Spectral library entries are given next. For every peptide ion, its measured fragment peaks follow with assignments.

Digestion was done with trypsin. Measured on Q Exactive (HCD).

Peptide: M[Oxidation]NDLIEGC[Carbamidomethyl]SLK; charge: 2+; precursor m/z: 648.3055
96.876 <7>
101.071 <12>
102.055 <13> "immonium E"
120.081 <30>
129.102 <89> "y1-H2O"
130.086 <42> "y1-NH3"
136.076 <27>
143.118 <31>
147.113 <100> "y1"
155.081 <7>
157.133 <7>
159.077 <8>
171.077 <7>
171.113 <9>
175.119 <29>
184.109 <8>
187.071 <8>
187.144 <11>
197.104 <10>
198.088 <13> "b2-CH4SO"
199.071 <8>
200.140 <7>
201.124 <11>
212.104 <14>
214.133 <9>
214.155 <7>
215.139 <8>
216.098 <25>
217.064 <17>
217.137 <11>
226.083 <8>
226.119 <7>
228.098 <7>
232.141 <16>
242.150 <7>
242.186 <13> "y2-H2O"
244.093 <22>
245.059 <8> "b2-NH3"
256.202 <13>
260.197 <44> "y2"
262.086 <33> "b2"
301.117 <7>
313.115 <8> "b3-CH4SO"
329.154 <10>
347.233 <9> "y3"
360.086 <15> "b3-NH3"
361.151 <7>
361.247 <7>
377.112 <55> "b3"
396.239 <9>
418.265 <10>
430.155 <7>
445.172 <12>
462.199 <10> "a4"
486.759 <18>
490.196 <22> "b4"
492.243 <6>
505.301 <11>
509.754 <13>
518.757 <13>
533.305 <7>
540.770 <36>
543.289 <14>
564.281 <35> "y5"
616.305 <10> "prec-CH4SO^2+"
620.339 <16>
626.339 <24>
626.823 <18>
630.346 <15>
630.840 <20>
639.348 <90>
644.338 <9>
652.369 <7>
675.330 <13>
693.323 <65> "y6"
714.305 <8>
753.417 <15>
767.404 <30>
791.405 <19>
806.407 <56> "y7"
811.349 <9>
866.473 <16>
878.435 <14>
899.431 <7>
919.491 <31> "y8"
935.456 <20>
940.380 <7>
967.552 <7>
972.512 <55>
992.486 <11>
1008.515 <11>
1018.501 <23>
1034.521 <25> "y9"
1036.505 <43>
1052.535 <16>
1082.578 <10>
1121.596 <20>
1148.557 <9> "y10"
1149.587 <37>
1167.614 <8>
Assignment confidence: almost certain, 99%

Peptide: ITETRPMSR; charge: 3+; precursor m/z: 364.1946
84.045 <3> "immonium E-H2O"
84.081 <2>
86.097 <83> "immonium L/I"
96.871 <3>
96.878 <2>
101.072 <3>
112.087 <2> "immonium R-NH3"
115.087 <1>
120.081 <4>
129.102 <6>
142.123 <4>
158.093 <2> "y1-NH3"
175.119 <9> "y1"
185.092 <1>
187.144 <7> "a2"
203.102 <2> "int. TE-CO"
215.139 <4> "b2"
231.098 <3> "int. TE"
241.130 <2>
328.180 <1>
374.200 <32> "y6^2+"
420.216 <1>
429.717 <6> "y7-H2O^2+"
438.722 <31> "y7^2+"
458.247 <3>
467.233 <4>
480.240 <5> "y8-H2O^2+"
488.243 <1> "int. TETR"
489.246 <100> "y8^2+"
494.238 <6>
653.313 <2>
730.361 <3> "y6-NH3"
803.373 <2>
Assignment confidence: almost certain, 98%

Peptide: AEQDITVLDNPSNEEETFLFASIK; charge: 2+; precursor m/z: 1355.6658
187.144 <9> "int. IT-CO"
201.087 <8> "b2"
201.124 <7> "int. TV"
215.139 <13> "int. IT"
242.150 <6>
244.093 <19> "int. QD"
260.198 <6> "y2"
300.156 <6>
312.156 <8>
329.145 <12> "b3"
344.182 <18>
347.229 <21> "y3"
357.177 <8> "int. QDI"
373.135 <8> "int. EQD"
383.192 <8>
411.228 <9>
418.268 <27> "y4"
422.181 <6>
440.214 <9> "int. LDNP"
444.172 <48> "b4"
447.219 <11>
456.171 <7>
499.214 <6>
511.248 <5>
512.234 <6>
527.208 <6>
529.262 <22> "a5"
557.256 <34> "b5"
565.336 <32> "y5"
611.306 <6>
619.231 <7>
626.279 <25>
632.361 <6>
640.293 <25> "b6-H2O"
658.304 <26> "b6"
673.329 <6>
678.420 <19> "y6"
682.297 <42>
694.340 <6>
711.368 <6>
721.351 <8>
732.318 <8>
739.363 <53> "b7-H2O"
757.373 <26> "b7"
795.381 <22>
825.493 <13> "y7"
852.447 <9> "b8-H2O"
870.466 <12> "b8"
910.408 <17>
926.539 <15> "y8"
927.553 <16>
960.432 <10>
978.472 <5>
985.479 <10> "b9"
1055.578 <9> "y9"
1061.482 <6>
1080.515 <14>
1099.528 <14> "b10"
1184.620 <13> "y10"
1208.571 <8>
1284.593 <8>
1285.085 <15>
1313.661 <11> "y11"
1334.612 <6>
1337.610 <10>
1338.634 <9>
1344.649 <7>
1345.130 <6>
1346.665 <7> "prec-H2O^2+"
1347.149 <12> "prec-NH3^2+"
1380.655 <6>
1417.736 <6>
1424.766 <24>
1427.714 <10> "y12"
1466.658 <7>
1470.736 <6>
1472.732 <7>
1506.719 <5>
1514.738 <8> "y13"
1537.699 <9>
1571.797 <14>
1593.777 <7> "y14-H2O"
1594.784 <8> "y14-H2O isotope"
1608.736 <11>
1610.794 <6>
1611.792 <100> "y14"
1645.756 <10>
1707.802 <5>
1723.757 <11>
1724.784 <10>
1725.830 <47> "y15"
1823.848 <5> "y16-NH3"
1836.842 <12>
1840.863 <56> "y16"
1936.932 <7> "y17-NH3"
1950.933 <7>
1953.958 <67> "y17"
1955.921 <31>
2053.021 <20> "y18"
2154.065 <27> "y19"
Assignment confidence: almost certain, 99%

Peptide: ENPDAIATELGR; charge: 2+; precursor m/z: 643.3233
96.871 <14>
101.072 <22>
102.055 <12> "a1"
104.053 <10>
120.081 <18>
129.102 <14>
130.086 <6>
136.075 <10>
143.118 <8>
145.097 <15>
147.113 <10>
157.133 <6>
169.134 <21>
173.092 <27>
175.119 <23> "y1"
181.060 <6>
185.091 <5>
185.164 <11>
199.071 <12>
200.103 <13>
201.123 <10>
209.055 <6>
213.087 <27>
216.096 <6> "a2"
217.137 <21>
223.108 <14>
226.082 <23> "b2-H2O"
227.064 <7> "b2-NH3"
232.139 <7> "y2"
242.150 <10>
244.093 <20> "b2"
244.128 <7>
244.165 <22>
245.131 <13>
260.104 <8>
261.155 <5>
274.186 <7>
278.088 <10>
284.124 <32> "int. PDA"
341.109 <9>
342.092 <14>
343.190 <6>
345.224 <20> "y3"
349.162 <10>
351.204 <8>
369.214 <11>
372.187 <9>
377.156 <8>
397.210 <12> "int. PDAI"
402.244 <6>
409.169 <6>
413.200 <6>
427.183 <27>
429.244 <8>
438.161 <21> "b4-H2O"
439.147 <9> "b4-NH3"
446.173 <5>
454.190 <5>
468.244 <8> "int. PDAIA"
472.205 <9>
474.263 <7> "y4"
509.200 <14> "b5-H2O"
510.183 <9> "b5-NH3"
512.782 <12>
521.780 <60> "y10^2+"
560.284 <11>
562.314 <5>
575.314 <30> "y5"
625.330 <5>
633.815 <51>
646.352 <100> "y6"
671.320 <7>
681.318 <10>
685.378 <89>
687.373 <6>
688.344 <17>
721.369 <10>
722.359 <7>
759.436 <40> "y7"
780.388 <14>
796.407 <11>
801.433 <27>
810.433 <12>
813.434 <19>
830.473 <25> "y8"
891.411 <5>
907.463 <9>
908.461 <14>
909.452 <9>
914.511 <17>
915.501 <7>
926.519 <8>
927.503 <6>
945.503 <17> "y9"
946.489 <7>
1025.522 <6> "y10-NH3"
1039.471 <7>
1040.492 <12>
1042.554 <61> "y10"
1113.612 <9>
Assignment confidence: almost certain, 99%

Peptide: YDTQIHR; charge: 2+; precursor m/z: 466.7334
70.066 <10>
72.082 <6>
74.061 <11> "immonium T"
76.705 <3>
84.045 <4> "immonium Q-NH3"
84.076 <1>
84.081 <63>
86.097 <20> "immonium L/I"
96.873 <4>
101.071 <12> "immonium Q"
101.108 <11>
102.056 <2>
102.092 <1>
110.072 <4> "immonium H"
112.087 <2> "immonium R-NH3"
116.071 <2>
119.082 <1>
129.102 <100>
129.110 <2>
136.065 <2>
136.076 <63> "immonium Y"
136.084 <1>
143.081 <2>
143.118 <5>
147.113 <2>
157.133 <1>
158.092 <2> "y1-NH3"
161.092 <4>
175.119 <27> "y1"
181.097 <1>
183.149 <3>
185.128 <2>
187.109 <1>
187.144 <34>
189.087 <4>
197.127 <2>
197.165 <20>
207.112 <4>
214.191 <3>
215.138 <6>
224.175 <3>
225.160 <6>
230.113 <7>
232.141 <12>
233.091 <9>
242.186 <7>
251.102 <14> "a2"
279.097 <16> "b2"
288.649 <2>
301.163 <2>
310.137 <2>
312.178 <15> "y2"
318.682 <5> "y5-H2O^2+"
327.688 <17> "y5^2+"
355.269 <1>
361.182 <1>
368.192 <4>
375.234 <3>
376.194 <4> "y6-H2O^2+"
380.144 <2> "b3"
385.203 <6> "y6^2+"
401.697 <1>
402.197 <6>
404.737 <2>
405.236 <4>
408.191 <1>
414.253 <2>
425.266 <17> "y3"
425.740 <4>
426.260 <1>
440.232 <2>
444.218 <1>
449.215 <4>
457.751 <17>
458.246 <8>
458.728 <4>
462.230 <19>
470.298 <2>
488.322 <2>
490.193 <1> "b4-H2O"
536.294 <2> "y4-NH3"
542.328 <4>
553.320 <11> "y4"
568.297 <1>
577.256 <17>
589.365 <2>
595.295 <1>
610.338 <1>
613.367 <22>
637.346 <1> "y5-NH3"
639.332 <2>
654.266 <2>
654.367 <26> "y5"
690.221 <2>
690.342 <68>
751.379 <2> "y6-H2O"
769.395 <18> "y6"
803.424 <26>
813.405 <2>
849.467 <4>
Assignment confidence: almost certain, 99%

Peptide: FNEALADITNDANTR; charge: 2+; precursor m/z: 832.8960
120.081 <41> "immonium F"
129.066 <9>
129.102 <9>
136.076 <13>
175.071 <8>
175.119 <31> "y1"
187.072 <9>
197.129 <15>
201.087 <17>
214.155 <33>
224.139 <12>
227.176 <8>
232.141 <36>
242.077 <25>
242.150 <47>
244.093 <14>
260.088 <20>
262.119 <41> "b2"
272.172 <11>
276.167 <23> "y2"
290.146 <14>
315.130 <27> "int. NEA"
316.110 <10>
331.125 <13> "int. TND"
338.205 <11>
355.234 <25>
374.133 <9> "b3-NH3"
391.161 <35> "b3"
417.173 <13>
424.183 <20>
428.214 <11> "int. NEAL"
444.221 <21> "y4-NH3"
445.171 <21> "b4-NH3"
461.247 <19> "y4"
462.197 <27> "b4"
466.268 <12>
537.307 <9>
547.294 <9>
558.259 <19> "b5-NH3"
575.282 <12> "b5"
576.274 <8> "y5"
622.839 <9>
658.352 <42>
672.331 <19>
690.315 <28> "y6"
722.333 <12>
745.364 <11>
746.357 <9>
746.859 <59>
747.360 <100>
761.347 <9> "b7"
771.442 <26>
771.884 <9>
775.871 <9>
780.391 <72>
791.364 <60> "y7"
808.357 <13>
809.360 <21>
809.875 <10>
810.364 <23>
814.400 <8>
822.917 <35>
823.417 <46>
824.400 <11>
842.473 <66>
845.396 <21>
904.447 <33> "y8"
918.930 <24>
921.441 <10>
922.446 <17>
955.558 <12>
983.451 <18>
1012.580 <50>
1018.973 <28>
1019.473 <95> "y9"
1019.960 <14>
1058.544 <10>
1068.533 <14>
1069.536 <28>
1083.494 <17>
1090.513 <99> "y10"
1107.508 <8>
1108.510 <25>
1109.512 <43>
1143.624 <14>
1178.546 <9>
1179.546 <27>
1180.550 <42>
1182.600 <12>
1203.594 <48> "y11"
1244.668 <13>
1252.546 <11>
1274.630 <25> "y12"
1291.582 <11>
1307.607 <11>
1308.608 <23>
1361.637 <9>
1395.667 <15>
1403.687 <10> "y13"
1421.691 <22>
Assignment confidence: almost certain, 99%